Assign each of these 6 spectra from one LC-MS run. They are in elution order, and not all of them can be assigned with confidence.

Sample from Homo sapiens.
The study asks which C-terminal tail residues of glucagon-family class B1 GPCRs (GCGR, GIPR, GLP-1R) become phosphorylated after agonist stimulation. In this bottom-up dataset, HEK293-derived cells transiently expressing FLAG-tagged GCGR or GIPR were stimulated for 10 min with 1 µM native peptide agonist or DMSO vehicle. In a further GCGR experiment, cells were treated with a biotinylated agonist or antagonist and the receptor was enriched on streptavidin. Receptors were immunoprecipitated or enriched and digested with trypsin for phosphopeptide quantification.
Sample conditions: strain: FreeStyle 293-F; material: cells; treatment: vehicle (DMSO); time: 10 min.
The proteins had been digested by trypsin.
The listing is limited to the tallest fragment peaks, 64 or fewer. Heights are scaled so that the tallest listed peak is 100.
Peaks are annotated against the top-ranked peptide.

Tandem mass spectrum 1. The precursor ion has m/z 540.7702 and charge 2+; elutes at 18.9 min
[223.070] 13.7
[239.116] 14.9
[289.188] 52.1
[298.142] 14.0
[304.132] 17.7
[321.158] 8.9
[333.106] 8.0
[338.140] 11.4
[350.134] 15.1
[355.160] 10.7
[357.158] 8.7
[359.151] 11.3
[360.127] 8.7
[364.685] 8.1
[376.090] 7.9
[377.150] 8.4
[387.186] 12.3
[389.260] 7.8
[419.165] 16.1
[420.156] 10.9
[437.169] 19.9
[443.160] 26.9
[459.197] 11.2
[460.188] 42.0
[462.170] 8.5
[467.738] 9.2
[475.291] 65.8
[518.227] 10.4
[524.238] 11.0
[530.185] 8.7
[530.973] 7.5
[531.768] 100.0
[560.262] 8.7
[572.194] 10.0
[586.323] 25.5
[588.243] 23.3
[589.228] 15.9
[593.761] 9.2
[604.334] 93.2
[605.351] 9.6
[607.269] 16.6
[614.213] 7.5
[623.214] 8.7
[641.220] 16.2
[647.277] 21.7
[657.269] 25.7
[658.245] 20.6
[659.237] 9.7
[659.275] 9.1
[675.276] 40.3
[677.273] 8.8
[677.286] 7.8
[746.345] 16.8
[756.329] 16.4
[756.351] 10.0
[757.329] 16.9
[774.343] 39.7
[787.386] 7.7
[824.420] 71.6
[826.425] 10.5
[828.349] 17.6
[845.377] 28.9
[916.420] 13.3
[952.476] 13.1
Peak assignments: none made
Proposed peptide: no confident match

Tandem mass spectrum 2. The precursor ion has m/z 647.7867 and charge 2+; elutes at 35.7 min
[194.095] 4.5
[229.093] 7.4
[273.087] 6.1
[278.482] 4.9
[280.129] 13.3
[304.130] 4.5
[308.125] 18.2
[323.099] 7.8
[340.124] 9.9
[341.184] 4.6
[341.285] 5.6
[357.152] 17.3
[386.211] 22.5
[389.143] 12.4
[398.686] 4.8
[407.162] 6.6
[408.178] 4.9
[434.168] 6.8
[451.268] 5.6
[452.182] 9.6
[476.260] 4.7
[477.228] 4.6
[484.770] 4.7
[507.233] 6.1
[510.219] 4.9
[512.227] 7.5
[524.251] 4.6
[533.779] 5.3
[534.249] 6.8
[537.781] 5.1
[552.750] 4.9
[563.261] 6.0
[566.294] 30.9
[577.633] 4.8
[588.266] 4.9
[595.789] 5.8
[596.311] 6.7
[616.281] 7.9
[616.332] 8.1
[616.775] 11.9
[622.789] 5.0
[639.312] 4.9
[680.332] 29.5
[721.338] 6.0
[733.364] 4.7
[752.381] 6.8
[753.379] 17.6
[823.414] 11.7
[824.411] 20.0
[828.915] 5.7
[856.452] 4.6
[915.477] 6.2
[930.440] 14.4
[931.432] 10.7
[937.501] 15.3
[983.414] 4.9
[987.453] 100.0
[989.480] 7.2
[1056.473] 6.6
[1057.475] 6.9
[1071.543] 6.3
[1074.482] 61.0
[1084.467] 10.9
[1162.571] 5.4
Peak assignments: 451.268 -> y3 +YLR, 566.294 -> y4 +D, 680.332 -> y5 +N, 930.440 -> y7 +SY, 987.453 -> y8 +G, 1074.482 -> y9 +S, 308.125 -> b2 +(cam)-YS, 452.182 -> b4 +GS, 1056.473 -> y9-H2O, 1057.475 -> y9-NH3, 434.168 -> b4-H2O, 280.129 -> a2
Proposed peptide: (cam)-YSGSYNDYLR (prob. 85%); else other (prob. 15%)
PTMs: carbamidomethylation on the N-terminus; Elemental formula: C57H79N15O20; Monoisotopic mass: 1293.5626 Da; Cleavages seen: 7 of 9; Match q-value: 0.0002; Taxon: Homo sapiens

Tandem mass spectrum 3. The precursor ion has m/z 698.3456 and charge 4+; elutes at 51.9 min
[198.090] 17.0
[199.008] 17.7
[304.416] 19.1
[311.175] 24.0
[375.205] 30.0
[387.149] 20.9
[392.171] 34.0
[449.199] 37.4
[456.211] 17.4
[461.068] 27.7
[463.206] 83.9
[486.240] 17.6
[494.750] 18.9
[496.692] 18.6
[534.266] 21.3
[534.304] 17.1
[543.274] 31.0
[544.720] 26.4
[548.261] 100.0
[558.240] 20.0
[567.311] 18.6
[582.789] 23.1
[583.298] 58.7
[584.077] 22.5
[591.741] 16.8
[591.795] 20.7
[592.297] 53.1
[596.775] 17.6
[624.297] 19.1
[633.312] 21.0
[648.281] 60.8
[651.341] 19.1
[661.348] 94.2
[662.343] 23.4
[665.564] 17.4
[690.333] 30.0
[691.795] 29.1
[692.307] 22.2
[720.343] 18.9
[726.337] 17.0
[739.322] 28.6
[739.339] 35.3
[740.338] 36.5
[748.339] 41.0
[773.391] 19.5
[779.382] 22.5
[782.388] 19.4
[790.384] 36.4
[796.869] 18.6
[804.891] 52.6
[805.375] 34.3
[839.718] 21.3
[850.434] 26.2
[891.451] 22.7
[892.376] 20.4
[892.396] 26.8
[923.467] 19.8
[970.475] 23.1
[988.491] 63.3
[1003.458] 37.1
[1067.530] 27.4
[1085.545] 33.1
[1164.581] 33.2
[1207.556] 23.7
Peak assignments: 449.199 -> y3 +C(cam)NR, 548.261 -> y4 +V, 661.348 -> y5 +L, 790.384 -> y6 +E, 891.451 -> y7 +T, 988.491 -> y8 +P, 494.750 -> y8²⁺, 1085.545 -> y9 +P, 543.274 -> y9²⁺, 591.795 -> y10²⁺ +P, 591.741 -> b9²⁺, 648.281 -> b10²⁺ +L, 691.795 -> b11²⁺ +S, 748.339 -> b12²⁺ +L, 804.891 -> b13²⁺ +L, 970.475 -> y8-H2O, 486.240 -> y8-NH3²⁺, 1067.530 -> y9-H2O, 534.266 -> y9-H2O²⁺, 1164.581 -> y10-H2O, 582.789 -> y10-H2O²⁺, 583.298 -> y10-NH3²⁺, 739.339 -> b12-H2O²⁺
Proposed peptide: (cam)-LYGDQC(cam)HHNLSLLPPPTELVC(cam)NR (prob. 40%); else LYGDQC(cam)HH(cam)NLSLLPPPTELVC(cam)NR (prob. 15%); else LYGDQC(cam)H(cam)HNLSLLPPPTELVC(cam)NR (prob. 15%); else other (prob. 30%)
Same sequence; the site is what is uncertain.

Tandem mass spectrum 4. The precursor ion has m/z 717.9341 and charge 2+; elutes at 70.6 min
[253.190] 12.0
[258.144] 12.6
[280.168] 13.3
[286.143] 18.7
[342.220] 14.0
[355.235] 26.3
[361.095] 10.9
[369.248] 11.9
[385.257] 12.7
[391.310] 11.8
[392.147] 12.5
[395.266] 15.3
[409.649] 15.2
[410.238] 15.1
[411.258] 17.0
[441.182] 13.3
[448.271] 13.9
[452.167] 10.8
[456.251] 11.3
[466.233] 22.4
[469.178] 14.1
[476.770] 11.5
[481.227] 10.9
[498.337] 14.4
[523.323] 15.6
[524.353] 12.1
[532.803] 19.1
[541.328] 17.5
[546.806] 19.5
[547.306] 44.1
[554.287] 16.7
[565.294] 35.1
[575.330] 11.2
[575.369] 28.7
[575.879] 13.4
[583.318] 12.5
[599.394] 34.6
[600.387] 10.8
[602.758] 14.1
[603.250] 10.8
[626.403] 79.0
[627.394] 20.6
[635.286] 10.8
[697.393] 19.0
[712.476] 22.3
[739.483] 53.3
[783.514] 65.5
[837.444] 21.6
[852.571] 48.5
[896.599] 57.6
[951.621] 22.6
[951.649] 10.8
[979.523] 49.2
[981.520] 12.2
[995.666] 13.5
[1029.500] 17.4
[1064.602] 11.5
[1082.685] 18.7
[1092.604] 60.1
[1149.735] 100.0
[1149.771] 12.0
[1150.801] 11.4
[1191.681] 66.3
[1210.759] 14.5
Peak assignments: 385.257 -> y3 +PLR, 498.337 -> y4 +L, 626.403 -> y6 +GA, 739.483 -> y7 +L, 852.571 -> y8 +L, 951.621 -> y9 +V, 1149.735 -> y11 +PT, 575.369 -> y11²⁺, 286.143 -> b2 +(cam)-ID, 583.318 -> b5 +PTV, 466.233 -> b4-H2O, 565.294 -> b5-H2O, 258.144 -> a2, 355.235 -> internal LLGA, 395.266 -> internal ALPL, 411.258 -> internal PTVL
Proposed peptide: (cam)-IDPTVLLGALPLR (prob. 70%); else other (prob. 30%)

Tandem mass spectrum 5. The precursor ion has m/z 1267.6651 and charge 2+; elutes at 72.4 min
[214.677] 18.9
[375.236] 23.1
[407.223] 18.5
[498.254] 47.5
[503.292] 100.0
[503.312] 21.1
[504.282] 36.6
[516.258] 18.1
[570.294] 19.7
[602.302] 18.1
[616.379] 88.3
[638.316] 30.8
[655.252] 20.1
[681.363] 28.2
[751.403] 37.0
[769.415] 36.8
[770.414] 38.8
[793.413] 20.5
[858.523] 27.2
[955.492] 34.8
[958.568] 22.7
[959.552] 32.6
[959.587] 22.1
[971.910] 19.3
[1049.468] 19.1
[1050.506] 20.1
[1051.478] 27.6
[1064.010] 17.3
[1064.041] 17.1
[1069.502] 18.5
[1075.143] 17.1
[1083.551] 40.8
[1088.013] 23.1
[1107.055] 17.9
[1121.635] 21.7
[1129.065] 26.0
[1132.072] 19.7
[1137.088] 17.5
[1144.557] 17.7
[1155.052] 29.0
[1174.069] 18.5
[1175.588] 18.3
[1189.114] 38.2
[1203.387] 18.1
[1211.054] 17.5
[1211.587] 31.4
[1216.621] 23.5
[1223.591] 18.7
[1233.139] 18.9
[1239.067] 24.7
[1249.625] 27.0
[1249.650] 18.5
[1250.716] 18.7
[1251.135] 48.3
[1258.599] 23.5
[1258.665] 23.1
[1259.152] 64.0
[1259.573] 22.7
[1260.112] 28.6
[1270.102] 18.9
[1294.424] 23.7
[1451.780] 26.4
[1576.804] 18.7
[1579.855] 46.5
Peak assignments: none made
Proposed peptide: unknown

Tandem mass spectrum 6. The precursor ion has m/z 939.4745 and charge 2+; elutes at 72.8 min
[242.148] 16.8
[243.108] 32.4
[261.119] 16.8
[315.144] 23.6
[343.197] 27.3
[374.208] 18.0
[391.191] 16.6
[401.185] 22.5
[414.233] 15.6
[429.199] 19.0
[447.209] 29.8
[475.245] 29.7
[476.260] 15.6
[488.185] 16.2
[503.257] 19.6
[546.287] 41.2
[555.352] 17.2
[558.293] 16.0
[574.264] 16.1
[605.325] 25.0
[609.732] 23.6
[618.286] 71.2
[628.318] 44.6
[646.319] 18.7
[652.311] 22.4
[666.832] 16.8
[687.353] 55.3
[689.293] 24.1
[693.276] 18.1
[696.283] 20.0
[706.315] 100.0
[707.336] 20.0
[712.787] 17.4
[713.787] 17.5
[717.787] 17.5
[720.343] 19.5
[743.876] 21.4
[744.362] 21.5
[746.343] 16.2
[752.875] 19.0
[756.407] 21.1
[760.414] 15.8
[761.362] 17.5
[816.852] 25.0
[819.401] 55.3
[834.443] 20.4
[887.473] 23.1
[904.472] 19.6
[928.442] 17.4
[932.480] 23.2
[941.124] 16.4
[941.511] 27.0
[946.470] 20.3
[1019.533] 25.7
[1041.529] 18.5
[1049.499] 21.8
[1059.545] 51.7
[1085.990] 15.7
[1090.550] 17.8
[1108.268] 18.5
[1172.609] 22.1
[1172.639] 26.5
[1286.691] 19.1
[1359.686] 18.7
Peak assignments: 261.119 -> y2 +QN, 374.208 -> y3 +L, 475.245 -> y4 +T, 546.287 -> y5 +A, 706.315 -> y6 +C(cam), 819.401 -> y7 +L, 932.480 -> y8 +L, 1019.533 -> y9 +S, 242.148 -> b2 +IQ, 503.257 -> b4 +FN, 618.286 -> b5 +D, 946.470 -> b8 +LQS, 1059.545 -> b9 +L, 1172.639 -> b10 +L, 243.108 -> y2-H2O, 689.293 -> y6-NH3, 928.442 -> b8-H2O, 1041.529 -> b9-H2O, 343.197 -> internal TLQ, 414.233 -> internal ATLQ
Proposed peptide: IQFNDLQSLLC(cam)ATLQN (prob. 99%)
PTMs: carbamidomethylation on C11; Elemental formula: C81H132N22O27S; Monoisotopic mass: 1876.9353 Da; Cleavages seen: 11 of 15; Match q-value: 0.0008; Taxon: Homo sapiens